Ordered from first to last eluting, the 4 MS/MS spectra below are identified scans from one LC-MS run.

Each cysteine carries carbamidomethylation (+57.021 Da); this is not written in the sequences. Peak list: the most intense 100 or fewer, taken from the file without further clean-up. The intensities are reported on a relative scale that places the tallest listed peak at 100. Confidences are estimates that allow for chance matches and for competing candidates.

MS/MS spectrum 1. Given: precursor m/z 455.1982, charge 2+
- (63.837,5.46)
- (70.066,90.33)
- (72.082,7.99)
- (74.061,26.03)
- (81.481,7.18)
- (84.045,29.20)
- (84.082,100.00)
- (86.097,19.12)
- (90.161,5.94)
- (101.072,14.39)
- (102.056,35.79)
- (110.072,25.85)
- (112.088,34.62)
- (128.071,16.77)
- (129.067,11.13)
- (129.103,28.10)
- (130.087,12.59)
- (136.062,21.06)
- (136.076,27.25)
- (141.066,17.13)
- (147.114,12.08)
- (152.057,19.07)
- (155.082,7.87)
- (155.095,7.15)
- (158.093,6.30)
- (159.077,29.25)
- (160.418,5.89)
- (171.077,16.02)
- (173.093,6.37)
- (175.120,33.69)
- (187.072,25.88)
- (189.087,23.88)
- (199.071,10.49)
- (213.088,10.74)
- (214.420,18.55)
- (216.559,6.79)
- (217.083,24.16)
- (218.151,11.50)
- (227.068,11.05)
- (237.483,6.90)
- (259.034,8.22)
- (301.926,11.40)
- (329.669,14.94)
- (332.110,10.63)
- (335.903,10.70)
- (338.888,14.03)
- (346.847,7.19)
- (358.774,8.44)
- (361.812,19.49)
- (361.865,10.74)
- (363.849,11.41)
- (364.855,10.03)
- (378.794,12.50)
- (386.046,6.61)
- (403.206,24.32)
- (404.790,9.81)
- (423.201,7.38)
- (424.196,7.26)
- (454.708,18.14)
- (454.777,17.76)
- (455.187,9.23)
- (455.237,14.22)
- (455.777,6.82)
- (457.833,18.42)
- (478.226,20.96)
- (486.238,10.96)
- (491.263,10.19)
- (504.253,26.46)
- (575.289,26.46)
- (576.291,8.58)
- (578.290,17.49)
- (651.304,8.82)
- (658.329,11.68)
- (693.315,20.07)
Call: TDDSTSGAR
How sure: secure, 98%
Other contenders: none close
Explained intensity: 17%
Peak assignments: a1 (74.061), Imm-R-NH3 (112.088), y1-NH3 (158.093), y1 (175.120), a2 (189.087), b2-H2O (199.071), b2 (217.083), b3 (332.110), y5 (491.263), y6 (578.290), y7 (693.315)

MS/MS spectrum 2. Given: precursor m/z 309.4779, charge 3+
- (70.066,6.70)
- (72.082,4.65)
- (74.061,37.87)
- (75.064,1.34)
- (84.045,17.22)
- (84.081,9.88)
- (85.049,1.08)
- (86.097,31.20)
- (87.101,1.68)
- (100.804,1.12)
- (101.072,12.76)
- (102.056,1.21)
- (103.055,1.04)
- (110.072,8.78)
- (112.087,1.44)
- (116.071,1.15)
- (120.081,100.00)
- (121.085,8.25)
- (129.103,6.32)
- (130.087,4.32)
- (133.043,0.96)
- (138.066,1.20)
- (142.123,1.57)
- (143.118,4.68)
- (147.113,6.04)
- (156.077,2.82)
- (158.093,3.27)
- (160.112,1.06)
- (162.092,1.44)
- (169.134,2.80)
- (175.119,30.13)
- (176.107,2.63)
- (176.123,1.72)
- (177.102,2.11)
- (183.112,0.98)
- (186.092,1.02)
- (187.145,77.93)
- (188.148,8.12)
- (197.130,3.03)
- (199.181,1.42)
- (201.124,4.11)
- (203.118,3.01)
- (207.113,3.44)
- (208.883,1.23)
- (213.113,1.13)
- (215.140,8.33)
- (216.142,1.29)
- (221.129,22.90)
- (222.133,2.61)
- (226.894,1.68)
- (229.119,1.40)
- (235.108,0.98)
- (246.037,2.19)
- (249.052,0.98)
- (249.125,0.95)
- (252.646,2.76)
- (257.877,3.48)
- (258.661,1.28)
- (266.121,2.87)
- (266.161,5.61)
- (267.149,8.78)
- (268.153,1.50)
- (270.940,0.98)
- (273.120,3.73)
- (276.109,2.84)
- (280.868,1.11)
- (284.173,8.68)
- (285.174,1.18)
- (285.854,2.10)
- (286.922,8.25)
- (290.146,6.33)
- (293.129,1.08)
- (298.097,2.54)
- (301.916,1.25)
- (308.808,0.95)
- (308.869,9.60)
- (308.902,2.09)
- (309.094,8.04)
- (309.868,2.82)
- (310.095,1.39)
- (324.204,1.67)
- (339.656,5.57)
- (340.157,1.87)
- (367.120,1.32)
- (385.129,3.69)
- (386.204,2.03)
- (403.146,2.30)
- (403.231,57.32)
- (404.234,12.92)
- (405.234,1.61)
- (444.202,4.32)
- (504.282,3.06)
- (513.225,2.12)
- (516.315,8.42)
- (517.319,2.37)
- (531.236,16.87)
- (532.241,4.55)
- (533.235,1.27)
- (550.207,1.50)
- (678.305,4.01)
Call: TFFSCHK
How sure: secure, 99%
Other contenders: none close
Explained intensity: 40%
Peak assignments: y1 2+ (74.061), Imm-K-NH3 (84.081), Imm-H (110.072), Imm-F (120.081), Imm-F iso1 (121.085), y1-H2O (129.103), y1-NH3 (130.087), Imm-C(cam) (133.043), y1 (147.113), a2 (221.129), a2 iso1 (222.133), b2 (249.125), y4 2+ (266.121), y2-H2O (266.161), y2-NH3 (267.149), y2-NH3 iso1 (268.153), y2 (284.173), y2 iso1 (285.174), y5 2+ (339.656), y5 2+ iso1 (340.157), internal-SCH-H2O (367.120), internal-SCH (385.129), y3 (444.202), y4-H2O (513.225), y4 (531.236), y4 iso1 (532.241), y5 (678.305)

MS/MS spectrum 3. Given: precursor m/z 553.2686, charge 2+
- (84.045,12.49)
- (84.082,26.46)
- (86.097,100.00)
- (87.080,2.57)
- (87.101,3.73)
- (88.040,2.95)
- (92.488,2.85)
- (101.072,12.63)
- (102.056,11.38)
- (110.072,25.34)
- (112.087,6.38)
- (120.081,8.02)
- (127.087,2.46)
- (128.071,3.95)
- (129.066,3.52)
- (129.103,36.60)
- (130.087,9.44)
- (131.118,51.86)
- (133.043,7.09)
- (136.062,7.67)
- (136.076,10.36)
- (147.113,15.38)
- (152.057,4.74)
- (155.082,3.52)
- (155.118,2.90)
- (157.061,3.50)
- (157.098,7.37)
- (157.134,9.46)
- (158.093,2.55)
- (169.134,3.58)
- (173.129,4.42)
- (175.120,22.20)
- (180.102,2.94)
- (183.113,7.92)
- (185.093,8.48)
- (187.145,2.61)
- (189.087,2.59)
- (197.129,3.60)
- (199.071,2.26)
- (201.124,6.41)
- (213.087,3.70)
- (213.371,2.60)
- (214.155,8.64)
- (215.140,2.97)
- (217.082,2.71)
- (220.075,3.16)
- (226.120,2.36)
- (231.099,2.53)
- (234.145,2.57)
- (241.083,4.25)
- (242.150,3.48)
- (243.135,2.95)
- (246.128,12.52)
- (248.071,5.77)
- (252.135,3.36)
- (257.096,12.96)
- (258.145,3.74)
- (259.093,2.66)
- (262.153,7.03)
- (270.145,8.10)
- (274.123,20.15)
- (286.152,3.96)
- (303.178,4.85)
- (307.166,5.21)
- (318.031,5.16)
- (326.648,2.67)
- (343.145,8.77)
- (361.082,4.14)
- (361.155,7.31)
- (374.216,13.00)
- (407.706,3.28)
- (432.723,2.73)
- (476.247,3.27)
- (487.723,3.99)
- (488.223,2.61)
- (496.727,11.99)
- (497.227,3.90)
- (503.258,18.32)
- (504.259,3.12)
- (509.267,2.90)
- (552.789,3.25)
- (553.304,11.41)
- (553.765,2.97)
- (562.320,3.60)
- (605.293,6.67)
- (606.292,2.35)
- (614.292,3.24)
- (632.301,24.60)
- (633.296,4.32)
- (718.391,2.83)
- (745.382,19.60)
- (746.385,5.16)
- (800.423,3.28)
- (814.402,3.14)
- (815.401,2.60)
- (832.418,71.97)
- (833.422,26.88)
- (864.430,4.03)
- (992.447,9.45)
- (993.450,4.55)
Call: LCSLEEAQR
How sure: secure, 99%
Other contenders: none close
Explained intensity: 56%
Peak assignments: Imm-E-H2O (84.045), Imm-L/I (86.097), Imm-L/I iso1 (87.101), Imm-Q (101.072), Imm-E (102.056), Imm-R-NH3 (112.087), Imm-C(cam) (133.043), y1-NH3 (158.093), internal-SL-CO (173.129), y1 (175.120), internal-SL-H2O (183.113), internal-SL (201.124), internal-LE-CO (215.140), internal-CS-CO (220.075), internal-EE-CO (231.099), internal-EE-H2O (241.083), internal-LE (243.135), a2 (246.128), internal-CS (248.071), y4 2+ (252.135), internal-EE (259.093), b2 (274.123), y2-NH3 (286.152), y2 (303.178), b3-H2O (343.145), b3 (361.155), y3 (374.216), y7-H2O 2+ (407.706), y8-H2O 2+ (487.723), y8-H2O 2+ iso1 (488.223), y8 2+ (496.727), y8 2+ iso1 (497.227), y4 (503.258), y4 iso1 (504.259), y5-H2O (614.292), y5 (632.301), y6 (745.382), y6 iso1 (746.385), y7-H2O (814.402), y7-H2O iso1 (815.401), y7 (832.418), y7 iso1 (833.422), y8 (992.447), y8 iso1 (993.450)

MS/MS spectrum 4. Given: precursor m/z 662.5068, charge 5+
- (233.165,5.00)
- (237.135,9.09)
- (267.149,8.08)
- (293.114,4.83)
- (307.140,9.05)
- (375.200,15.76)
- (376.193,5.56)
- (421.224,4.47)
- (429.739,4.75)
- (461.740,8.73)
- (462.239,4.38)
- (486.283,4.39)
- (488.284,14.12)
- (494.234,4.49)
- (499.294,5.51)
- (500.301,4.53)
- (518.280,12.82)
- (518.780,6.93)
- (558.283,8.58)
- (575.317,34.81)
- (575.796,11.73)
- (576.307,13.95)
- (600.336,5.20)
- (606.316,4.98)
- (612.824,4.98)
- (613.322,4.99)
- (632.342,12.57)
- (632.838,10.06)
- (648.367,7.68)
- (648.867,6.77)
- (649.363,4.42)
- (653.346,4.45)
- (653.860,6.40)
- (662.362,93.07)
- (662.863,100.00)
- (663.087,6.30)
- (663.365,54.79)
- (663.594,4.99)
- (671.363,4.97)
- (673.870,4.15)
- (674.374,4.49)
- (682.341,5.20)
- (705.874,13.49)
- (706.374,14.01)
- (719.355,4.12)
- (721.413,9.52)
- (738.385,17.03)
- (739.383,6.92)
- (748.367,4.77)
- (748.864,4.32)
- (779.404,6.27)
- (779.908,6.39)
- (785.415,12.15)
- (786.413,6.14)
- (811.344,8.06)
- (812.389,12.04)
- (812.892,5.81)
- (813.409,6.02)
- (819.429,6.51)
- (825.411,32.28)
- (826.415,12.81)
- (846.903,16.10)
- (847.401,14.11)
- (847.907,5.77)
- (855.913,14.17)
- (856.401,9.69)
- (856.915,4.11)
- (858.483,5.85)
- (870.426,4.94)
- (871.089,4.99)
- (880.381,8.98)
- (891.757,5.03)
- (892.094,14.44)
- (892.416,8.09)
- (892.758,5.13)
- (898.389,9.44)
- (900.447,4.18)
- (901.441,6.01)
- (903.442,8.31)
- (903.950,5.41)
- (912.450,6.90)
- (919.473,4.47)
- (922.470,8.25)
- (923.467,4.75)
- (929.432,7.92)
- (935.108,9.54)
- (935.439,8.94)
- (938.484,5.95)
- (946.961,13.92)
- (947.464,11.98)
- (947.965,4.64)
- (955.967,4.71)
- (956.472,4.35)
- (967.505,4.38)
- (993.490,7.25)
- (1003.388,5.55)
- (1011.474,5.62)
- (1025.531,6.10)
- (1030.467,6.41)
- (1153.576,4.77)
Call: ATGGGYESDDAYHNAELFFLDIHNIHVM(+15.99)R
How sure: probable, 90%
Other contenders: none close
Explained intensity: 20%
Peak assignments: y3 (421.224), y7-CH4SO 2+ (429.739), y7 2+ (461.740), y7 2+ iso1 (462.239), y8-CH4SO 2+ (486.283), y8 2+ (518.280), y8 2+ iso1 (518.780), y4 (558.283), y9 2+ (575.796), y10-CH4SO 2+ (600.336), y10 2+ (632.342), y10 2+ iso1 (632.838), y5 (671.363), y11-CH4SO 2+ (673.870), y11-CH4SO 2+ iso1 (674.374), y11 2+ (705.874), y11 2+ iso1 (706.374), y6-CH4SO (721.413), y12 2+ (779.404), y12 2+ iso1 (779.908), y6 (785.415), y6 iso1 (786.413), y22 3+ (891.757), y22 3+ iso1 (892.094), y7 (922.470), y7 iso1 (923.467)
Looks chimeric with: HVQETTDSILSHFQSLSYSLAER (4+), giving b2 (237.135), y3 (375.200), y4 (488.284), b4 (494.234), y5 (575.317), y6 (738.385), y7 (825.411), b8 (898.389), b9 (1011.474), y9 (1025.531)

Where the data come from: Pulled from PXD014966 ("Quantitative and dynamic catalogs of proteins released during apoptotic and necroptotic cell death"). Sample from Homo sapiens. enzyme=trypsin. Tandem mass spectra were obtained by HCD.